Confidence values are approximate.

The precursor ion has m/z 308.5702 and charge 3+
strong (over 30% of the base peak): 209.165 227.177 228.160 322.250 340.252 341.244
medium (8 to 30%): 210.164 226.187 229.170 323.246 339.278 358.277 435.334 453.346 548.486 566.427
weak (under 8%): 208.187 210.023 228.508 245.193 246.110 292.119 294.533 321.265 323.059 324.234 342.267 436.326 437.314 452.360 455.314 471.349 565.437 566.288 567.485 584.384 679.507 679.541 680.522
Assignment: no reliable match
Precursor neutral mass: 922.689 Da

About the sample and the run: Proteins were cut into peptides with trypsin.